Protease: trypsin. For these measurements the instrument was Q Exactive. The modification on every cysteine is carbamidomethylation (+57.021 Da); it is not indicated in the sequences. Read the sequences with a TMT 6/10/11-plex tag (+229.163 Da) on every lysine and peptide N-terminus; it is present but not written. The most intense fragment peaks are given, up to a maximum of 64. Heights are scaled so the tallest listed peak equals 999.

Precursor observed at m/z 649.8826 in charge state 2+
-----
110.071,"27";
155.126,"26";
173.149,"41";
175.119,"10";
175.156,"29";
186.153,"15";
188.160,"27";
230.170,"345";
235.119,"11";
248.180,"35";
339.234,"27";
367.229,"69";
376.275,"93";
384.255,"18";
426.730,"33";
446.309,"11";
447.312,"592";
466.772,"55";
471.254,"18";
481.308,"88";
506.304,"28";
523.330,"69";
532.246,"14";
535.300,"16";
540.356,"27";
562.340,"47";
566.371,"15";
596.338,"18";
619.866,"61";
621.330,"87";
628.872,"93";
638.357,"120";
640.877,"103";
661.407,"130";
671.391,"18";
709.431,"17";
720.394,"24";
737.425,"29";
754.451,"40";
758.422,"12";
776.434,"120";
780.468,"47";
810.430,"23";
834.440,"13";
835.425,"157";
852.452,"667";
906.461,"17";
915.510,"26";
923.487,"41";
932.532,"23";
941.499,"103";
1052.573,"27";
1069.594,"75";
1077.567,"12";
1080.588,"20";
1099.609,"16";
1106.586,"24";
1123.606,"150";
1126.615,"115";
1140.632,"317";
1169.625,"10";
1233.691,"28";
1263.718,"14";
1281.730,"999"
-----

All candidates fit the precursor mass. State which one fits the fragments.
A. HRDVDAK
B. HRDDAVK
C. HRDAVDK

The answer is A.

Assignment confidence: very high, 99%
Assigned peaks:
110.071  H immonium
230.170  cleaved tag
339.234  a1
367.229  b1
376.275  y1
426.730  b5(2+)
447.312  y2
466.772  y6(2+)
506.304  b2-NH3
523.330  b2
562.340  y3
621.330  b3-NH3
638.357  b3
640.877  precursor-H2O(2+)
661.407  y4
709.431  a4
720.394  b4-NH3
737.425  b4
758.422  y5-H2O
776.434  y5
834.440  b5-H2O
835.425  b5-NH3
852.452  b5
906.461  b6-NH3
915.510  y6-NH3
923.487  b6
932.532  y6